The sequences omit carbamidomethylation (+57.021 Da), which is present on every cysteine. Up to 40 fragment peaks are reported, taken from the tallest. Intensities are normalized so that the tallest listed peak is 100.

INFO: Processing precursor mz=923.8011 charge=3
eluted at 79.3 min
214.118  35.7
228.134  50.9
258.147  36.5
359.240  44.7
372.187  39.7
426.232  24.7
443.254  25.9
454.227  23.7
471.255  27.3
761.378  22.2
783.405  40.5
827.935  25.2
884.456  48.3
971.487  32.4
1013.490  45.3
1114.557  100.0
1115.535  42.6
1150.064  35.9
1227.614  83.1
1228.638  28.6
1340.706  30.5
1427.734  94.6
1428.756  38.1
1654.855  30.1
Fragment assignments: y3 (359.240), y7 (783.405), y8 (884.456), y9 (1013.490), y10 (1114.557), y11 (1227.614), y12 (1340.706), y13 (1427.734), y15 (1654.855), y15++ (827.935), y18++ (971.487), y21++ (1150.064), b3 (258.147), b4 (372.187), b5 (471.255), b11 (1115.535), b5-NH3 (454.227), a5 (443.254), int NV (214.118), int LN (228.134)
Candidate: SGLNVDELDTANLSLLTETHATDLAR, probability 0.99
Calculated monoisotopic mass: 2768.3828 Da; Error: -0.5 ppm; Share of listed intensity explained: 89%; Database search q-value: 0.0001; Taxon: Aspergillus brasiliensis; Observed mass: 2768.381 Da; Order not fixed by the main ion series: S1-L3, D6-L8, D9-A11, N12-L13, H20-D23, L24-R26

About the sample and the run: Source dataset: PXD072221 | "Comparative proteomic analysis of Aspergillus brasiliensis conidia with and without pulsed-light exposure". In terms of species, the sample is from Aspergillus brasiliensis CBS 101740. The sample: strain: CBS 101740; material: conidia; treatment: untreated control; dose: 0 J/cm2. Protease for the digest: trypsin. Recorded on Q Exactive HF.